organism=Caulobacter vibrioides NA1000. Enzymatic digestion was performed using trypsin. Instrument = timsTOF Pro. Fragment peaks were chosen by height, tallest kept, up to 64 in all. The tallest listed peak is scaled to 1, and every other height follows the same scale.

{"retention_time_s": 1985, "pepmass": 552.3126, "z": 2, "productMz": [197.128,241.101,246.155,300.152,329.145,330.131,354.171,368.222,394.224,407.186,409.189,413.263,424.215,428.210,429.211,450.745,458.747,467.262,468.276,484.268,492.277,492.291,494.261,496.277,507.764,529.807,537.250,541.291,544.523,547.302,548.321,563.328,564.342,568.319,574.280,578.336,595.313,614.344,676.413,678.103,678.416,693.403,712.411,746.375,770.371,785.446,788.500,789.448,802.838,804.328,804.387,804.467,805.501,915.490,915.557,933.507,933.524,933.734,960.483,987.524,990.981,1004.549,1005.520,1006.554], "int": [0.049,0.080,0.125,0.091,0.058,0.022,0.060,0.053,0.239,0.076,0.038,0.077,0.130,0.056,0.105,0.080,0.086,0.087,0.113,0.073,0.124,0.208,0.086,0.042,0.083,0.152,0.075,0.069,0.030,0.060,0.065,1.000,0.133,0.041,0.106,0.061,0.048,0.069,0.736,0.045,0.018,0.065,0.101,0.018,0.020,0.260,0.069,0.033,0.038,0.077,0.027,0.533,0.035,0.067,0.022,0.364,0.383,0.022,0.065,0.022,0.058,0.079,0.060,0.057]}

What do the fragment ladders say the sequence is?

Given a precursor m/z of 552.3126 and a charge of 2+, the neutral mass equals 1102.611 Da.

Start at 19.018 (water plus a proton) and follow the y series from the C-terminus:
y2 246.155: +227.137 = tentatively A + R, or L/I + N, or Q + V, order unknown
y4 492.291: +246.136 = tentatively F + V, order unknown
y5 563.328: +71.037 = A
y6 676.413: +113.085 = L/I
y7 804.467: +128.054 = Q
y8 933.507: +129.040 = E
y9 1004.549: +71.042 = A
From the last y ion to the intact peptide (MH+): 99.07 = V

b ions in order from the N-terminus, measured from a proton (1.007):
b(n) 300.152: +299.145 = tentatively L/I + W, order unknown
b(n) 428.210: +128.058 = Q
b(n) 541.291: +113.081 = L/I

Sequence with mass gaps: VAEQLA{246.136}{227.137}. Any L could be I.

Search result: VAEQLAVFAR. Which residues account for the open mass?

The gap of 246.136 is VF, calculated 246.137.
The gap of 227.137 is AR, calculated 227.138.
Total: 1102.613 Da calculated, 1102.611 Da from the precursor.

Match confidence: 0.99
Assignments: y2 at 246.155, y4 at 492.291, y5 at 563.328, y6 at 676.413, y7 at 804.467, y8 at 933.507, y8^2+ at 467.262, y9 at 1004.549, b3 at 300.152, b4 at 428.210, b5 at 541.291, y7-NH3^2+ at 394.224, y8-H2O at 915.490, y8-NH3^2+ at 458.747, y9-NH3 at 987.524, y9-NH3^2+ at 494.261, b6-NH3 at 595.313, b7-H2O at 693.403, internal AEQ at 329.145